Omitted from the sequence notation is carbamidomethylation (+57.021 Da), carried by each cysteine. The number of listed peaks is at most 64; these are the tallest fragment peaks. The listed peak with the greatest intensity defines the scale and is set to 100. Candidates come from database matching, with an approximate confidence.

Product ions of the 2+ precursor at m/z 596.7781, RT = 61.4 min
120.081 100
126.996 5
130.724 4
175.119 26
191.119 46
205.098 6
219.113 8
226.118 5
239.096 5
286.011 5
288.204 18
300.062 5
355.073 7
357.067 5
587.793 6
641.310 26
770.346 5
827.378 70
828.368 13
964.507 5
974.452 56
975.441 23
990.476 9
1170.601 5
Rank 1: AFFGESMFTR [0.99]
Formula: C55H77N13O15S; Mass error: +2.8 ppm; Intensity explained: 74%; Bonds covered: 5 of 9; Protein match: Leucyl/phenylalanyl-tRNA--protein transferase (aat, Q57DK4); Position in protein: 135-144
Identified fragments: Imm-F 120.08, y7 827.38, y8 974.45, a2 191.12, y5 641.31, y1 175.12, b2 219.11, internal-FG 205.10, y6 770.35

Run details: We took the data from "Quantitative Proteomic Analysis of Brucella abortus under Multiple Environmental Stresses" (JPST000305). Sampled organism(s): Brucella abortus. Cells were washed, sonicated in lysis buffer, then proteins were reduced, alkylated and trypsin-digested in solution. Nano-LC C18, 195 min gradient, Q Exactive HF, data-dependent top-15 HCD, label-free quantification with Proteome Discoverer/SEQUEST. Conditions of this sample: strain: 104-M; material: cells. Protease for the digest: trypsin.